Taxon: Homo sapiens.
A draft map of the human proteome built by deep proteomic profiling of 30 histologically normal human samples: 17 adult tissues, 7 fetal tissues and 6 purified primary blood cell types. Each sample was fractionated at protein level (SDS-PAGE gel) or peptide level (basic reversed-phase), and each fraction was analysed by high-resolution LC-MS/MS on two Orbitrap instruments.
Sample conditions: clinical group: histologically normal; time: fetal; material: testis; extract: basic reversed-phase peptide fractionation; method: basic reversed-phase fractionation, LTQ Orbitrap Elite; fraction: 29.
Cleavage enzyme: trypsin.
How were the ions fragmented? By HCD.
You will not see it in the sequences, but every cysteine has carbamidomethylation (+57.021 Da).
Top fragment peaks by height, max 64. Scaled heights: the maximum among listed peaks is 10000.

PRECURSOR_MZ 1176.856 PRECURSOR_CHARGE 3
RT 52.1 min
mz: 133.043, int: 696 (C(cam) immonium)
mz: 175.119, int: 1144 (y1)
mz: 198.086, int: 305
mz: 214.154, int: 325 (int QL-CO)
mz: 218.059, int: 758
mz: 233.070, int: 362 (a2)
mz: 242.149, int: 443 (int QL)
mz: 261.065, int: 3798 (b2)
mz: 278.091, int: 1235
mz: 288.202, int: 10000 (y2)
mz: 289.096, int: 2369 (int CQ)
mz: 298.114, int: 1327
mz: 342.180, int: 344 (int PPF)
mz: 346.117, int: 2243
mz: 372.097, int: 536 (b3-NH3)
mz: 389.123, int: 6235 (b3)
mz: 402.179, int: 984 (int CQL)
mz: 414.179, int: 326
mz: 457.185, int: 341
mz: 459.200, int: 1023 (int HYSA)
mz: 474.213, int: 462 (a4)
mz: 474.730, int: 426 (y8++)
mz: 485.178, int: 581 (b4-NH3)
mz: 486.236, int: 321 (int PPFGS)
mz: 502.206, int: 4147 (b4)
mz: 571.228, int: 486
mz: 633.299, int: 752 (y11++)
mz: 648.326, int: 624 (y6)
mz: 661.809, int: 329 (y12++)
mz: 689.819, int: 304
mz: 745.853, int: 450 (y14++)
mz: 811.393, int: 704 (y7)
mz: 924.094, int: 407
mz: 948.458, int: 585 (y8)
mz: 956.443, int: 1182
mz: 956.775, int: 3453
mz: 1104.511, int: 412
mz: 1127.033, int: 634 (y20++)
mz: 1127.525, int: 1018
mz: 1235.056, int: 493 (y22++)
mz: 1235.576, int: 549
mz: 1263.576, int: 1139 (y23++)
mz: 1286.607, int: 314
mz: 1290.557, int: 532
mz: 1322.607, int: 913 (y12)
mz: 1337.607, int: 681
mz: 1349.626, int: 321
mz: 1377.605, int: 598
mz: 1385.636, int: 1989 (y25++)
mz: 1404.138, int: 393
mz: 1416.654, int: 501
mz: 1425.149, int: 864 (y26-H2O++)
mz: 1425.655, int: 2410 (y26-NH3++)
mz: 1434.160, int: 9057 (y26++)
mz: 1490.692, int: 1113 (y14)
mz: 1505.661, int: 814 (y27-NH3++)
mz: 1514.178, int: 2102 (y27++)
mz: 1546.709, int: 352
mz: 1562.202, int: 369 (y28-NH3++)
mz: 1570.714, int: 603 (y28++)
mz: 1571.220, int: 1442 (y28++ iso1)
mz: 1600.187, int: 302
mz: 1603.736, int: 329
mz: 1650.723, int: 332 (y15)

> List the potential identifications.
[Carbamyl]-GCQLCPPFGSEGFREICPAGPGYHYSASDLR (high)